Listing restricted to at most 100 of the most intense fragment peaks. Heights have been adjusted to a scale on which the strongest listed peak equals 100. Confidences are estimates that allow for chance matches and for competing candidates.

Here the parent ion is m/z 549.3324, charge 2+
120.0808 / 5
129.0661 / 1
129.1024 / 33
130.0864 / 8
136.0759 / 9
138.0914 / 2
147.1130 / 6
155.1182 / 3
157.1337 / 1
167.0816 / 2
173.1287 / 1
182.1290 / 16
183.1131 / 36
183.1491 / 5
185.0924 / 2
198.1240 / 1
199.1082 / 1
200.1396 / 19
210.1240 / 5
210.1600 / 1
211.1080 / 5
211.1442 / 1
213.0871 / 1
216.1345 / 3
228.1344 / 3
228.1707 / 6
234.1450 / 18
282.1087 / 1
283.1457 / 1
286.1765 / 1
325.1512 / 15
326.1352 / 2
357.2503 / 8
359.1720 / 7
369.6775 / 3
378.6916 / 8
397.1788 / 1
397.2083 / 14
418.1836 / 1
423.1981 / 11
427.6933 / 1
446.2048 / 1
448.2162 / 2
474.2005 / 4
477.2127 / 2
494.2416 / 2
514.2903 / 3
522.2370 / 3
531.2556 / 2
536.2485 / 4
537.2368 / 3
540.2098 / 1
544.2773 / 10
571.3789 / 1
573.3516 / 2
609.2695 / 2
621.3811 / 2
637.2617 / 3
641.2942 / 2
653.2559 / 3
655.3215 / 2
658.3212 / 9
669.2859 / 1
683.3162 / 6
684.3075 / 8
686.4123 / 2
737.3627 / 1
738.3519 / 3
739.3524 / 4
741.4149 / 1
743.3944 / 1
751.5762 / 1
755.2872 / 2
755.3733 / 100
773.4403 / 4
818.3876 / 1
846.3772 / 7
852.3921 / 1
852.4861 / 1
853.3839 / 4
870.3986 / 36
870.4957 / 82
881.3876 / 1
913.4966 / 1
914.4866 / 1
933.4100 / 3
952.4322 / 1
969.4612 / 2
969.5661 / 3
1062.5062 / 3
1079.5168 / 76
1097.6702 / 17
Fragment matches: 129.10 -> y1-H2O; 130.09 -> y1-NH3; 147.11 -> y1; 210.16 -> b2-H2O; 211.14 -> b2-NH3; 228.17 -> b2; 357.25 -> y3; 571.38 -> y5; 686.41 -> y6; 741.41 -> b7; 773.44 -> y7; 852.49 -> y8-H2O; 870.50 -> y8; 969.57 -> y9
ID: KVPSDTLPLK
P(correct): 99%
Mods: none
Elemental formula: C50H88N12O15
Calculated monoisotopic mass: 1096.6492 Da
Precursor mass error: +0.9 ppm
Share of listed intensity explained: 22%
Backbone bonds with an ion: 7 of 9
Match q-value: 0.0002
From protein: Forkhead box protein N3 (FOXN3, O00409)
Residues: 429-438
Protein's organism: Homo sapiens
Order not fixed by the main ion series: T6-L7, P8-L9
Another precursor seems to contribute: QVDPNFYSK (2+), giving 228.13 -> b2; 234.15 -> y2; 397.21 -> y3; 544.28 -> y4; 658.32 -> y5; 755.37 -> y6; 870.40 -> y7

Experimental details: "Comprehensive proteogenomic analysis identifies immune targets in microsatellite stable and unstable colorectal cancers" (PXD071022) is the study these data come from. Source organism: Homo sapiens. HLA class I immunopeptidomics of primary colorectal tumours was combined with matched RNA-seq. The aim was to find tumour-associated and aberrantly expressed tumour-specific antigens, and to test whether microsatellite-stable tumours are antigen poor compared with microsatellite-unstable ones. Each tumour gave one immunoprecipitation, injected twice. Experimental condition: material: primary tumor tissue (colon); clinical group: colorectal adenocarcinoma; extract: HLA class I peptides (W6/32 immunoprecipitation). The experiment did not involve protease digestion of the sample. The measurements were made on Orbitrap Ascend.